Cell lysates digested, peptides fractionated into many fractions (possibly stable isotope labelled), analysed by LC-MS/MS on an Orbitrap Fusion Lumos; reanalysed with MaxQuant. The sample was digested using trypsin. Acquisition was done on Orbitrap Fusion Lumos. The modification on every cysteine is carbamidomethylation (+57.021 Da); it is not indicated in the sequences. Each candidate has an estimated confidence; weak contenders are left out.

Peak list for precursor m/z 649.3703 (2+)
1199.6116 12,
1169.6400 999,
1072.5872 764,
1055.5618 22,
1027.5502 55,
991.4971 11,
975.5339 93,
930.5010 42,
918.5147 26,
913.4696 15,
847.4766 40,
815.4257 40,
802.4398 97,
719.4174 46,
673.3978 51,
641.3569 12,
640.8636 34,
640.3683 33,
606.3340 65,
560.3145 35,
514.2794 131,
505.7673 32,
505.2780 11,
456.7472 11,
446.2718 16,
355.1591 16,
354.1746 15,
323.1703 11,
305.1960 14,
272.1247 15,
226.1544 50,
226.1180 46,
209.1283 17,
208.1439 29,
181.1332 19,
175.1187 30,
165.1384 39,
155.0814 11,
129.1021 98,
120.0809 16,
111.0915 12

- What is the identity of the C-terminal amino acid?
  Arginine, symbol R.

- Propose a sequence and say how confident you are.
  KPPGAQLGFNIR (confidence 0.99)

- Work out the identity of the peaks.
  - 1169.6400: y11
- 1072.5872: y10
- 975.5339: y9
- 606.3340: y5
- 226.1544: b2
- 226.1180: int(PGA)
- 719.4174: y6
- 847.4766: y7
- 640.8636: p-17(2+)
- 640.3683: p-18(2+)
- 175.1187: y1
- 208.1439: b2-18
- 918.5147: y8
- 1055.5618: y10-17
- 209.1283: b2-17
- 120.0809: imm F
- 354.1746: int(PGAQ)
- 305.1960: b3-18
- 323.1703: int(PPGA)
- 155.0814: int(PG)

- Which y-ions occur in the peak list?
  y1, y5, y6, y7, y8, y9, y10 and y11.